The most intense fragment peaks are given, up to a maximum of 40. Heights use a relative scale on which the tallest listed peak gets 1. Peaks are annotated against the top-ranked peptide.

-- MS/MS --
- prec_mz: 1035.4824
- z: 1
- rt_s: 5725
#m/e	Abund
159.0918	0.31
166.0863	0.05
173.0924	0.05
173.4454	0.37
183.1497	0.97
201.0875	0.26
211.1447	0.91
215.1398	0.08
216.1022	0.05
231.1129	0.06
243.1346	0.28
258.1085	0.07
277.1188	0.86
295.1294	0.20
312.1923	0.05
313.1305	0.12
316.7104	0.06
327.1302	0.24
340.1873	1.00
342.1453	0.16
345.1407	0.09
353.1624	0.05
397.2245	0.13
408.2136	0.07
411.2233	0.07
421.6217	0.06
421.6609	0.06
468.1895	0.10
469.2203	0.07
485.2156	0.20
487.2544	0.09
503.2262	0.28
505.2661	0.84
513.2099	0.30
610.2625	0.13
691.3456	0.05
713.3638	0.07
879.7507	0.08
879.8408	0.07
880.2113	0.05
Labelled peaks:
immonium W	159.0918
y1	166.0863
a2	173.0924
b2	201.0875
b3	258.1085
y2-H2O	277.1188
y2	295.1294
b4-H2O	327.1302
int PLE	340.1873
b4	345.1407
int WPL	397.2245
y3	408.2136
y4-H2O	487.2544
y4	505.2661
b5-H2O	513.2099
b6-H2O	610.2625
y5	691.3456
Top candidate: AEGSWPLEF
Certainty: 99%
Alternative assignments: none found
Modifications: none
Monoisotopic mass: 1034.4709 Da
Share of listed intensity explained: 53%
Bonds covered: 7 of 8
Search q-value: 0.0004
Neutral mass: 1034.475 Da
Residues whose order the peaks leave open: A1-E2

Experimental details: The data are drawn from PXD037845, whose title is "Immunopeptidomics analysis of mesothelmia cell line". Sample: Homo sapiens. HLA class I immunopeptidome of a patient-derived epithelioid mesothelioma cell line, explored to find candidate tumor antigens (cancer testis antigens, endogenous retrovirus-derived and modified peptides) for vaccines. HLA-I peptides were immunoprecipitated from one cell line and fractionated into 10 pooled RP-HPLC fractions, each analysed by LC-MS/MS. Measurement was carried out with no protease digestion. Instrument = Orbitrap Fusion.